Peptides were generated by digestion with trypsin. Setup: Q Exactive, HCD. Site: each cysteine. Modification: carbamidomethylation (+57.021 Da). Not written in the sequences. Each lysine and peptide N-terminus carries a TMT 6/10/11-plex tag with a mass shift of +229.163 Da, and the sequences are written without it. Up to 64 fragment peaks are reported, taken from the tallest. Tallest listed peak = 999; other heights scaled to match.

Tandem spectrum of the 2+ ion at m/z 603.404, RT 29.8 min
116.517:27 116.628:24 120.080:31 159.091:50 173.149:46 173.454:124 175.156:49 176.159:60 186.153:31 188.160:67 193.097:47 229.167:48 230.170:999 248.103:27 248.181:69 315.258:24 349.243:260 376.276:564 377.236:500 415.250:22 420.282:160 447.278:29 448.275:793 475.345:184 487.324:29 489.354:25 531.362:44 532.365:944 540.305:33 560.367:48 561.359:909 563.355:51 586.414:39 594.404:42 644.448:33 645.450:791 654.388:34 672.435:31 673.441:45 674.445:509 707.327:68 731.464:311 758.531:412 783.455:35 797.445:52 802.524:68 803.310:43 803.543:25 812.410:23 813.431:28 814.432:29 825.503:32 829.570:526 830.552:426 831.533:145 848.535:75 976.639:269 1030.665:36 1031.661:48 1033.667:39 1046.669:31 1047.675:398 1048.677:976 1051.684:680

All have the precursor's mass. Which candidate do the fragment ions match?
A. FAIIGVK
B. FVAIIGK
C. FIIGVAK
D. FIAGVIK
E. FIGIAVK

A (FAIIGVK). b and y ions matched in the spectrum: 11 for A, 3 for B, 3 for C, 6 for D and 5 for E.

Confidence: 99%
Fragment ions: immonium F at 120.08 | cleaved tag at 230.17 | a(1) at 349.24 | y(1) at 376.28 | b(1) at 377.24 | a(2) at 420.28 | b(2) at 448.28 | y(2) at 475.35 | y(3) at 532.37 | b(3) at 561.36 | parent-H2O++ at 594.40 | y(4) at 645.45 | b(4) at 674.45 | b(5) at 731.46 | y(5) at 758.53 | y(6) at 829.57